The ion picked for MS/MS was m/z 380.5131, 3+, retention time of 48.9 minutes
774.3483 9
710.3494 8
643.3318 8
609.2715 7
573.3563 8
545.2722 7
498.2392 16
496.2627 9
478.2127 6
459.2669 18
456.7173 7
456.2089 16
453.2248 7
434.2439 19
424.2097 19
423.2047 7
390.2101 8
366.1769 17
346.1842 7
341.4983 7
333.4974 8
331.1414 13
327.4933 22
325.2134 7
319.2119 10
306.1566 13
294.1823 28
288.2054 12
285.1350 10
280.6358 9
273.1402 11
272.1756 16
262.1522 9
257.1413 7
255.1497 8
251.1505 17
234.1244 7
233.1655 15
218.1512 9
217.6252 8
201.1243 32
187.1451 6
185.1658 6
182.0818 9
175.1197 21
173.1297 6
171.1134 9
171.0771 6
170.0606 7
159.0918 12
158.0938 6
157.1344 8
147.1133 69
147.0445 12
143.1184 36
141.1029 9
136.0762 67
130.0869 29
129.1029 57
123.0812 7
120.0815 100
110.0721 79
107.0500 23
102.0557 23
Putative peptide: DLHFEGM[Oxidation]FK [99%]
Modifications: oxidation on M7
Formula: C52H74N12O15S
Theoretical neutral mass: 1138.5117 Da
Share of listed intensity explained: 49%
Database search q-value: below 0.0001
Protein: ER membrane protein complex subunit 3 (EMC3, Q9P0I2)
Position in protein: 245-253
Assignments: 102.06 imm(E) | 110.07 imm(H) | 120.08 imm(F) | 129.10 y1-H2O | 130.09 y1-NH3 | 147.11 y1 | 201.12 a2 | 294.18 y2 | 366.18 b3 | 423.20 y3-H2O | 424.21 y7-CH4SO++ | 434.24 y4-CH4SO | 456.21 y7++ | 498.24 y4 | 609.27 y5-H2O | 710.35 y6-CH4SO | 774.35 y6

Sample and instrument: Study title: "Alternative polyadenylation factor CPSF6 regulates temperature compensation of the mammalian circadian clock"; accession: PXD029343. Species sampled: Homo sapiens. Recorded for this sample: strain: U-2 OS; material: cells. Digestion was done with trypsin. Spectra were recorded on Q Exactive HF using HCD fragmentation.